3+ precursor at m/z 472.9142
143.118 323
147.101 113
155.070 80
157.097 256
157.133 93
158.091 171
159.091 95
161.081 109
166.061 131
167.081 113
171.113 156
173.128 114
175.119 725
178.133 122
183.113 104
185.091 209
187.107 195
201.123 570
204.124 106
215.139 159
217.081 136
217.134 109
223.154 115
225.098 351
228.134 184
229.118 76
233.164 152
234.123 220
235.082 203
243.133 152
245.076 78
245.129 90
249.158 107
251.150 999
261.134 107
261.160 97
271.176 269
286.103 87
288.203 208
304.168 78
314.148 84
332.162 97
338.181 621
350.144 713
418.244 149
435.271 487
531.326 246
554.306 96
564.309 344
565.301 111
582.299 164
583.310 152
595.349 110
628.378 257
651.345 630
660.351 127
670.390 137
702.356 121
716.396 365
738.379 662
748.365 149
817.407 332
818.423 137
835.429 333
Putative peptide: LHSPFPSSEFLR, 0.99
Monoisotopic mass: 1415.7197 Da; Intensity explained: 53%; Backbone bonds with an ion: 9 of 11; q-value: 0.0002; Protein: Trehalose-phosphatase (MMYC01_201933, A0A175WCT4); Protein positions: 365-376; Species: Madurella mycetomatis; Residues whose order the peaks leave open: L1-H2, P4-F5
Fragment matches:
157.097: SP-CO internal
158.091: y1-NH3
167.081: SP-H2O internal
175.119: y1
185.091: SP internal
217.081: SE internal
217.134: PF-CO internal
223.154: a2
225.098: HS internal
233.164: FL-CO internal
245.129: PF internal
251.150: b2
261.160: FL internal
271.176: y2-NH3
288.203: y2
314.148: SPF-H2O internal
332.162: SPF internal
338.181: b3
418.244: y3-NH3
435.271: y3
554.306: a5
564.309: y4
582.299: b5
651.345: y5
738.379: y6
835.429: y7

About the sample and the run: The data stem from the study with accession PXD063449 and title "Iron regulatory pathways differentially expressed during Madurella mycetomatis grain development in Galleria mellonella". The sample was sourced from Madurella mycetomatis. Sample details: strain: MM55; material: mycelia; treatment: iron limitation; time: 7 days; medium: iron-deplete yeast nitrogen base with glucose and glutamine, pH 6.5; extract: SDS lysate, FASP tryptic digest. Proteins were subjected to digestion with trypsin. Run on Q Exactive, fragmented with HCD.